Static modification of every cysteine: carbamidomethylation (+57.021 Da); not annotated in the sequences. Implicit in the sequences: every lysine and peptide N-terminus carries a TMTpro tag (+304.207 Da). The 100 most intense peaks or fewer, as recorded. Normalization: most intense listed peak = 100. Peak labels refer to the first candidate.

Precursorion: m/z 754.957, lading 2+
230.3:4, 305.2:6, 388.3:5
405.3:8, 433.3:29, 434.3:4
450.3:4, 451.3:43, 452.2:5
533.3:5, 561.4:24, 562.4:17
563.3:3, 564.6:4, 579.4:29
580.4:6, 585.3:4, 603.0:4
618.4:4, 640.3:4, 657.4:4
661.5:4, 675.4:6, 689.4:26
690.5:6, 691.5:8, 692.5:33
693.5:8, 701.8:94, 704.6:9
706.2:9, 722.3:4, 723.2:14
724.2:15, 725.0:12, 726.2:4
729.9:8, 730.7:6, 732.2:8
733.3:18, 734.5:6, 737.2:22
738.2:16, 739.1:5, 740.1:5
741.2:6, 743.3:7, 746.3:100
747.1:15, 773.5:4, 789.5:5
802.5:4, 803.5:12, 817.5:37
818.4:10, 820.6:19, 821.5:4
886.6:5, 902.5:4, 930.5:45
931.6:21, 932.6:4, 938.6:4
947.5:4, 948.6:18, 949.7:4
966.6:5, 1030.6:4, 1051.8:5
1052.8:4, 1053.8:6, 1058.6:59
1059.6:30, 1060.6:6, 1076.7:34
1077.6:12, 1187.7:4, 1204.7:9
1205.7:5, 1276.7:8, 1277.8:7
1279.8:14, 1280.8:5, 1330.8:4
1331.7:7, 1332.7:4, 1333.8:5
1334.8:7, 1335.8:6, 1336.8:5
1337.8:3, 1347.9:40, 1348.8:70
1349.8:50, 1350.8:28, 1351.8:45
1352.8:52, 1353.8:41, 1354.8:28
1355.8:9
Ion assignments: 451.3 (y1 +K), 579.4 (y2 +Q), 692.5 (y3 +L), 820.6 (y4 +Q), 948.6 (y5 +Q), 1076.7 (y6 +Q), 433.3 (b1 +Q), 561.4 (b2 +Q), 689.4 (b3 +Q), 817.5 (b4 +Q), 930.5 (b5 +L), 1058.6 (b6 +Q), 675.4 (y3-NH3), 803.5 (y4-NH3), 405.3 (a1), 533.3 (a2), 789.5 (a4), 902.5 (a5), 1030.6 (a6), 746.3 (precursor-H2O 2+), 452.2 (y1 iso1), 580.4 (y2 iso1), 690.5 (b3 iso1), 693.5 (y3 iso1), 818.4 (b4 iso1), 821.5 (y4 iso1), 949.7 (y5 iso1), 1077.6 (y6 iso1)
Interpretation: QQQQLQK (prob. 0.90) / QQQQIQK (prob. 0.10)
Modifications: only the fixed ones
Backbone bonds with an ion: 6 of 6
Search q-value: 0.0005
Measured neutral mass: 1507.899 Da
Order not shown by the fragments: none

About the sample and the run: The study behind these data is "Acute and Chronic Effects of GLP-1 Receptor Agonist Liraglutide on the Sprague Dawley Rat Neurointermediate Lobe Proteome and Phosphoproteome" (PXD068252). organism=Rattus norvegicus. Sample conditions: material: neurointermediate lobe of pituitary; strain: Sprague Dawley; fraction: 12. The enzyme used for digestion was trypsin. Acquisition: CID on Orbitrap Fusion Lumos. MS2 resolution: low (0.5 m/z tolerance).